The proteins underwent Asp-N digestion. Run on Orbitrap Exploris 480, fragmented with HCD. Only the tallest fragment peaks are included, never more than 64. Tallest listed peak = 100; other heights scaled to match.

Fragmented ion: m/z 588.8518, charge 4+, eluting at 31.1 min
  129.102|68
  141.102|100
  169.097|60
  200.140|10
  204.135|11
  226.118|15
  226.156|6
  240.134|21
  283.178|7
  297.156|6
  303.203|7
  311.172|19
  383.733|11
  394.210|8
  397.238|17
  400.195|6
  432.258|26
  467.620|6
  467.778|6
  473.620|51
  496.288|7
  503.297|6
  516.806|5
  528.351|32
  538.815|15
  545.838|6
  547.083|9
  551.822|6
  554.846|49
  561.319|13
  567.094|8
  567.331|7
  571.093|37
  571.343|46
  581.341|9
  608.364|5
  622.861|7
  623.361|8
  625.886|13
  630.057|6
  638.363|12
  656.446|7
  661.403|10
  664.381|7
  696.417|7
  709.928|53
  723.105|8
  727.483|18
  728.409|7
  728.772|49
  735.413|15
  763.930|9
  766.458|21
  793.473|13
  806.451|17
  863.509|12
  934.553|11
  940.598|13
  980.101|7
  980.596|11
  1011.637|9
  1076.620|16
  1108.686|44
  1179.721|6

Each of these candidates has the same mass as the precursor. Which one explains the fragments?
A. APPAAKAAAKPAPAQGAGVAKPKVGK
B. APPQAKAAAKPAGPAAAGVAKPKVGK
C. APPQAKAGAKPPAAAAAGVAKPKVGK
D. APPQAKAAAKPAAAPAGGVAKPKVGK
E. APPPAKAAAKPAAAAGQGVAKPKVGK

Choice D (APPQAKAAAKPAAAPAGGVAKPKVGK). b and y ions with a match: 11 for A, 22 for B, 14 for C, 28 for D and 11 for E.

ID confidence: almost certain
What each peak is:
- 204.135: y2 +GK
- 303.203: y3 +V
- 528.351: y5 +PK
- 656.446: y6 +K
- 727.483: y7 +A
- 940.598: y10 +GGV
- 1011.637: y11 +A
- 1108.686: y12 +P
- 554.846: y12^2+
- 1179.721: y13 +A
- 625.886: y14^2+ +A
- 661.403: y15^2+ +A
- 709.928: y16^2+ +P
- 473.620: y16^3+
- 630.057: y21^3+
- 980.101: y22^2+ +A
- 696.417: y23^3+ +Q
- 728.772: y24^3+ +P
- 571.093: y25^4+ +P
- 169.097: b2 +AP
- 394.210: b4 +PQ
- 664.381: b7 +AKA
- 735.413: b8 +A
- 806.451: b9 +A
- 934.553: b10 +K
- 467.778: b10^2+
- 551.822: b12^2+ +PA
- 622.861: b14^2+ +AA
- 763.930: b18^2+
- 129.102: y1-H2O
- 141.102: a2
- 200.140: int(AK)
- 226.118: int(PQ)
- 226.156: int(KP)
- 240.134: int(PAA)
- 297.156: int(PQA)
- 311.172: int(PAAA)
- 496.288: int(PQAKA)
- 571.343: y25^4+ isotope
- 623.361: b14^2+ isotope
- 980.596: y22^2+ isotope